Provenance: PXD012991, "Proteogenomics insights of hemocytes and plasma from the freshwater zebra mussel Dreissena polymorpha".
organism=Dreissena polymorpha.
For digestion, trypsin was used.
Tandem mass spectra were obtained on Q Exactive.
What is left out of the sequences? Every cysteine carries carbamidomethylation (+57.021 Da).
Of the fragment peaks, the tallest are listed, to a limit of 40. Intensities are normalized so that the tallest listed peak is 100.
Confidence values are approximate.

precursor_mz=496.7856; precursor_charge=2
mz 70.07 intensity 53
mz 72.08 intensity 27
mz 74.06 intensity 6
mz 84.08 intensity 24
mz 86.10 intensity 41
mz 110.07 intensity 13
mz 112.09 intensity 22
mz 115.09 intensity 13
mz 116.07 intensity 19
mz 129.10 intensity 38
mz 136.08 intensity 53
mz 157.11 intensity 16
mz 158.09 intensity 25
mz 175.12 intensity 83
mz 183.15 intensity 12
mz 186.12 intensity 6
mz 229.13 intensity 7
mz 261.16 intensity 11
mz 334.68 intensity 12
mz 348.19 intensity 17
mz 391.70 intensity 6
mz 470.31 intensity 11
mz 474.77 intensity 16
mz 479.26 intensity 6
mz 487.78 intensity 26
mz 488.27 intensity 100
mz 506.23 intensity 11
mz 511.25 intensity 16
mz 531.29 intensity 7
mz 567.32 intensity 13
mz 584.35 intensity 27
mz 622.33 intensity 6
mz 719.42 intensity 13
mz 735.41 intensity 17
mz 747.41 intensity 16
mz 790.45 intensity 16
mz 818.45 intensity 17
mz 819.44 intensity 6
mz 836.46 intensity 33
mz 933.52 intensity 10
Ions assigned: 175.12 = y1+, 622.33 = y5+, 735.41 = y6+, 836.46 = y7+, 470.31 = b4+, 584.35 = b5+, 747.41 = b6+, 818.45 = b7+, 157.11 = y1-H2O+, 158.09 = y1-NH3+, 229.13 = y2-NH3+, 506.23 = y4-NH3+, 819.44 = y7-NH3+, 567.32 = b5-NH3+, 719.42 = a6+, 790.45 = a7+, 487.78 = precursor-H2O++, 488.27 = precursor-NH3++, 72.08 = imm V, 74.06 = imm T, 86.10 = imm L/I, 112.09 = imm R-NH3, 136.08 = imm Y
Match: RTLVNYAR
Est. probability: 0.99
Mods: none
Monoisotopic mass: 991.5563 Da
Error: +0.3 ppm
Matched intensity: 68%
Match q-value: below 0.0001